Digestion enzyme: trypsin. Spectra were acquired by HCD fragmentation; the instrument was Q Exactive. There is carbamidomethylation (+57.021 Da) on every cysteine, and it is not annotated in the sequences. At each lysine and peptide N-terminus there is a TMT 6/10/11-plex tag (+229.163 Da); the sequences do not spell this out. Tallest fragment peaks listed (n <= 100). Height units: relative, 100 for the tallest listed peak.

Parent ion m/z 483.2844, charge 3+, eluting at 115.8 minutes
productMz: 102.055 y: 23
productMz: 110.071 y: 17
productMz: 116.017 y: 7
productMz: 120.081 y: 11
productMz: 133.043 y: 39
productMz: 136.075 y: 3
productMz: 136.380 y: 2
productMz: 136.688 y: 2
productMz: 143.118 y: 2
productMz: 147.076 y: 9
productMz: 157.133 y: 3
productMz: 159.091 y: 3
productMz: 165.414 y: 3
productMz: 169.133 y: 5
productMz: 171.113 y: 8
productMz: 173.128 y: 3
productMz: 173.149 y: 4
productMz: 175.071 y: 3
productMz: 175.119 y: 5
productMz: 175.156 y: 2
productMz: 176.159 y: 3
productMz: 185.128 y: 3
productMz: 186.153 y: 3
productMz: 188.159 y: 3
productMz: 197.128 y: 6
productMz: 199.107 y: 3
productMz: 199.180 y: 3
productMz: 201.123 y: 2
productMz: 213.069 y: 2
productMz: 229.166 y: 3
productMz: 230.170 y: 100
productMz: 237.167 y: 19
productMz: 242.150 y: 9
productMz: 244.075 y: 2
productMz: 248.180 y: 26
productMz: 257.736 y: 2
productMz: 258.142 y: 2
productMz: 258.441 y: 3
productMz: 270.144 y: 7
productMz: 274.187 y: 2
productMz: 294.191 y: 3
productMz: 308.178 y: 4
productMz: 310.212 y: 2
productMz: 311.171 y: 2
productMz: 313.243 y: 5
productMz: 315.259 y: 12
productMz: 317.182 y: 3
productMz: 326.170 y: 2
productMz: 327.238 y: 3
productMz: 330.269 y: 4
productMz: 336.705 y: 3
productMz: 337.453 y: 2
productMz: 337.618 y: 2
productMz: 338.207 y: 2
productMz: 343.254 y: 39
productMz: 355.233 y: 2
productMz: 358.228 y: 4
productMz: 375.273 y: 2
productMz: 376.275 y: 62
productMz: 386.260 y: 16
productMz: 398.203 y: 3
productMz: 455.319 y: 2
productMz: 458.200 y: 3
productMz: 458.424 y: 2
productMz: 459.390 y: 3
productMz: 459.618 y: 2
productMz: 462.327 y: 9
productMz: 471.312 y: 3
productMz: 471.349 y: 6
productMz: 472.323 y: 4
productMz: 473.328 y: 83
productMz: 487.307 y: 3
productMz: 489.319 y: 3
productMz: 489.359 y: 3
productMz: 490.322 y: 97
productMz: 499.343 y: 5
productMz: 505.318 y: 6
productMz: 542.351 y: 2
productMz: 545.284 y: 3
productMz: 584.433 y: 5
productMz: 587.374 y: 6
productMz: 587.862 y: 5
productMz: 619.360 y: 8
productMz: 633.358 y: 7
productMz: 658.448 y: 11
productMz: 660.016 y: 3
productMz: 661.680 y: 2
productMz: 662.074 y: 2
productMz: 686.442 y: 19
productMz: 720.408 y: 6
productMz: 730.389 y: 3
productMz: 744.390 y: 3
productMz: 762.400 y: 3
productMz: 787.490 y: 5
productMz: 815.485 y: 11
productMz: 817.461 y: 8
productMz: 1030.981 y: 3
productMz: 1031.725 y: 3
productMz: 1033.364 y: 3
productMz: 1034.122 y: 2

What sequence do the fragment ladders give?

For the precursor at m/z 483.2844 in charge state 3+, the neutral mass is 1446.831 Da.

y ions: C-terminus first, starting mass water plus a proton (19.018):
y1 376.275: +357.257 = K(+229.16)
y2 473.328: +97.053 = P
y3 633.358: +160.030 = C(+57.02)
y4 762.400: +129.042 = E
End of the y ladder to MH+: 685.44 = a gap (residues unknown)

b ladder, read from the N-terminal end, beginning with a proton (1.007):
b1 343.254: +342.247 = L/I with the terminal +229.16
b2 490.322: +147.068 = F
b3 587.374: +97.052 = P
b4 686.442: +99.068 = V
b5 815.485: +129.043 = E
MH+ less water exceeds the last b ion by 614.34, corresponding to a gap (residues unknown)

The sequence assigned to this spectrum is LFPVECPK, and its computed mass is 1446.831 Da. The masses do not tell L from I, so that choice is not read from the ladders.

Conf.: 99%
Fragment assignments: 230.170 tag ion, 490.322 b2, 473.328 y2, 376.275 y1, 343.254 b1, 133.043 C(cam) immonium, 102.055 E immonium, 686.442 b4, 237.167 y2 2+, 315.259 a1, 815.485 b5, 120.081 F immonium, 658.448 a4, 462.327 a2, 633.358 y3, 587.374 b3, 197.128 PV internal, 787.490 a5, 169.133 PV-CO internal, 762.400 y4, 744.390 y4-H2O, 317.182 y3 2+, 326.170 PVE internal, 455.319 y2-H2O